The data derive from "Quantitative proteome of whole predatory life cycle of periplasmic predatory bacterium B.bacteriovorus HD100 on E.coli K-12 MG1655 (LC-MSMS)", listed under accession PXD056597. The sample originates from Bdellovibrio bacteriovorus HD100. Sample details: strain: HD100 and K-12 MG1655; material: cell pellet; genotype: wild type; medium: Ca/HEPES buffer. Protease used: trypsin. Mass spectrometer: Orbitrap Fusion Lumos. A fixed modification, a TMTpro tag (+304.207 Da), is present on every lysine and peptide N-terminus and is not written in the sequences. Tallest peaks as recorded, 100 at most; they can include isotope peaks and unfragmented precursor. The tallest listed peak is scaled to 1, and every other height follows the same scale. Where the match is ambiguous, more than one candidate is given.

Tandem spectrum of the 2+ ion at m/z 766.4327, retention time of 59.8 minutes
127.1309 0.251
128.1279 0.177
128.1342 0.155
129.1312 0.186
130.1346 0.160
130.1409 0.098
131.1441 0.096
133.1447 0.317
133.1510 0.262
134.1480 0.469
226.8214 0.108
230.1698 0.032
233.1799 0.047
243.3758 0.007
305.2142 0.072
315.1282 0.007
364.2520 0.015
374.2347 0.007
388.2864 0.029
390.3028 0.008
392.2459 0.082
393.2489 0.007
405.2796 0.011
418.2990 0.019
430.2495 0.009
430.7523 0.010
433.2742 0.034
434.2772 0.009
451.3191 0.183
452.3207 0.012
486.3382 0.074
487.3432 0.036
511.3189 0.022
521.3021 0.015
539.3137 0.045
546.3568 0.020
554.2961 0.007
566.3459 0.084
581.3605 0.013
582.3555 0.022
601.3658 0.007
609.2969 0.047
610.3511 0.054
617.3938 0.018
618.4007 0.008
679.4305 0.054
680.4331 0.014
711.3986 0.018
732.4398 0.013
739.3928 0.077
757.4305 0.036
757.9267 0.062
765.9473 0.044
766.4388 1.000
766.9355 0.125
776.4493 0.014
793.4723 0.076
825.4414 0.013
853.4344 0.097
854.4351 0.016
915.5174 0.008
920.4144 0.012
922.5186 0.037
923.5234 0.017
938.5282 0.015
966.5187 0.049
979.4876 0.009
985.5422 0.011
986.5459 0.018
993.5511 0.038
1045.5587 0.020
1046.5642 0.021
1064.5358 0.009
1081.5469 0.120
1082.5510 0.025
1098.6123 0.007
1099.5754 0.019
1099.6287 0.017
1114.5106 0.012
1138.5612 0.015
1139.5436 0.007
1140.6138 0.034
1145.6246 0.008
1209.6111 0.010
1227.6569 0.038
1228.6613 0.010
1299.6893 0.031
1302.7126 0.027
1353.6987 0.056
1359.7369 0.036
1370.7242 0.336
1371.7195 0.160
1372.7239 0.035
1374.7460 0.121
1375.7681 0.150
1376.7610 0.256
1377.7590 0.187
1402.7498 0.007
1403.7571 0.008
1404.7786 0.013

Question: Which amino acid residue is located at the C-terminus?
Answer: K, lysine.

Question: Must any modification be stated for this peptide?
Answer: No reportable modification.

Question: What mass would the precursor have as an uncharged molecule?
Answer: 1530.851 Da, calculated as (m/z − 1.00728) × 2.

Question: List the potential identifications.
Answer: SFAENLDK, probability 99%

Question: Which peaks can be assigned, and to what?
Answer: 451.3191 y1 +K, 566.3459 y2 +D, 679.4305 y3 +L, 793.4723 y4 +N, 922.5186 y5 +E, 993.5511 y6 +A, 1140.6138 y7 +F, 392.2459 b1 +S, 539.3137 b2 +F, 610.3511 b3 +A, 739.3928 b4 +E, 853.4344 b5 +N, 966.5187 b6 +L, 1081.5469 b7 +D, 776.4493 y4-NH3, 521.3021 b2-H2O, 364.2520 a1, 511.3189 a2, 582.3555 a3, 711.3986 a4, 825.4414 a5, 938.5282 a6, 757.4305 precursor-H2O^2, 757.9267 precursor-NH3^2, 315.1282 int(AEN), 305.2142 intact tag, 127.1309 tag reporter, 128.1279 tag reporter, 128.1342 tag reporter, 129.1312 tag reporter, 130.1346 tag reporter, 130.1409 tag reporter, 131.1441 tag reporter, 133.1447 tag reporter, 133.1510 tag reporter, 134.1480 tag reporter, 393.2489 b1 isotope, 452.3207 y1 isotope, 680.4331 y3 isotope, 854.4351 b5 isotope, 923.5234 y5 isotope, 1082.5510 b7 isotope

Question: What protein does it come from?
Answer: Protein-glutamate methylesterase/protein-glutamine glutaminase (cheB, P62635), residues 205 to 212.

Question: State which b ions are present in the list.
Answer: b1, b2, b3, b4, b5, b6 and b7.

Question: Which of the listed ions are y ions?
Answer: y1, y2, y3, y4, y5, y6 and y7.

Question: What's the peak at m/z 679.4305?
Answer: The ion y3 gives the peak at m/z 679.4305; it corresponds to the last 3 residues (LDK), charge 1+.